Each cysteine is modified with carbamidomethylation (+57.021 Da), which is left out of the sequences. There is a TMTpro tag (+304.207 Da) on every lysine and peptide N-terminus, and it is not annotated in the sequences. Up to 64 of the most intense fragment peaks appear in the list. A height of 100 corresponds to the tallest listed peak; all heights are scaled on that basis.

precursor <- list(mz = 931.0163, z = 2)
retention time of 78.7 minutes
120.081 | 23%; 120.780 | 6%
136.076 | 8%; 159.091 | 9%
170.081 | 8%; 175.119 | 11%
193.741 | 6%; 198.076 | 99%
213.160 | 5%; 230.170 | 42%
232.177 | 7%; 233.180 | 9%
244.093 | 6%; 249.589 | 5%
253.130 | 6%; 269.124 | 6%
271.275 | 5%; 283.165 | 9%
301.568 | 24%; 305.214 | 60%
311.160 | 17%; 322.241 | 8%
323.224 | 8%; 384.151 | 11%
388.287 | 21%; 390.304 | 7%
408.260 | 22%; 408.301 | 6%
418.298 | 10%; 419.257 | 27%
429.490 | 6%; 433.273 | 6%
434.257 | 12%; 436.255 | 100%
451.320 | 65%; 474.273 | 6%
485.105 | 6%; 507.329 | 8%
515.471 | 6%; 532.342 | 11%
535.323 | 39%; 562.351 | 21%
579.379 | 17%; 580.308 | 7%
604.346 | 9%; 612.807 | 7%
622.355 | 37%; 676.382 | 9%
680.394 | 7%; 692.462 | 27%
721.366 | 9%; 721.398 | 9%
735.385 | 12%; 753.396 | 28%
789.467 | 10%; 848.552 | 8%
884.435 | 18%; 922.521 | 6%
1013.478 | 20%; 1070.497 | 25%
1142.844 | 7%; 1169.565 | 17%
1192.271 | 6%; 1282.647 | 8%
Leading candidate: MVSMMEGVIQK
ID confidence: confident, 99%
Competing matches: -
Modified residues: only the fixed ones; Theoretical neutral mass: 1860.0168 Da; Error: +0.7 ppm; Explained intensity: 51%; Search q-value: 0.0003; Precursor neutral mass: 1860.018 Da
Marked peaks:
120.081 | 23% "unassigned"; 120.780 | 6% "unassigned"
136.076 | 8% "unassigned"; 159.091 | 9% "unassigned"
170.081 | 8% "unassigned"; 175.119 | 11% "unassigned"
193.741 | 6% "unassigned"; 198.076 | 99% "unassigned"
213.160 | 5% "int VI"; 230.170 | 42% "unassigned"
232.177 | 7% "unassigned"; 233.180 | 9% "unassigned"
244.093 | 6% "unassigned"; 249.589 | 5% "unassigned"
253.130 | 6% "unassigned"; 269.124 | 6% "unassigned"
271.275 | 5% "unassigned"; 283.165 | 9% "unassigned"
301.568 | 24% "unassigned"; 305.214 | 60% "intact tag"
311.160 | 17% "unassigned"; 322.241 | 8% "unassigned"
323.224 | 8% "unassigned"; 384.151 | 11% "unassigned"
388.287 | 21% "unassigned"; 390.304 | 7% "unassigned"
408.260 | 22% "a1"; 408.301 | 6% "unassigned"
418.298 | 10% "unassigned"; 419.257 | 27% "unassigned"
429.490 | 6% "unassigned"; 433.273 | 6% "unassigned"
434.257 | 12% "unassigned"; 436.255 | 100% "b1"
451.320 | 65% "y1"; 474.273 | 6% "unassigned"
485.105 | 6% "unassigned"; 507.329 | 8% "a2"
515.471 | 6% "unassigned"; 532.342 | 11% "unassigned"
535.323 | 39% "b2"; 562.351 | 21% "y2-NH3"
579.379 | 17% "y2"; 580.308 | 7% "unassigned"
604.346 | 9% "b3-H2O"; 612.807 | 7% "unassigned"
622.355 | 37% "b3"; 676.382 | 9% "unassigned"
680.394 | 7% "unassigned"; 692.462 | 27% "y3"
721.366 | 9% "unassigned"; 721.398 | 9% "unassigned"
735.385 | 12% "b4-H2O"; 753.396 | 28% "b4"
789.467 | 10% "unassigned"; 848.552 | 8% "y5"
884.435 | 18% "b5"; 922.521 | 6% "unassigned"
1013.478 | 20% "b6"; 1070.497 | 25% "b7"
1142.844 | 7% "unassigned"; 1169.565 | 17% "b8"
1192.271 | 6% "unassigned"; 1282.647 | 8% "b9"

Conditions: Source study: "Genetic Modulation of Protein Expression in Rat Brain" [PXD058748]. Sample organism: Rattus norvegicus. Recorded for this sample: material: whole brain. Digestion was done with trypsin. The peptide ions were fragmented by HCD; the mass spectrometer was Orbitrap Fusion.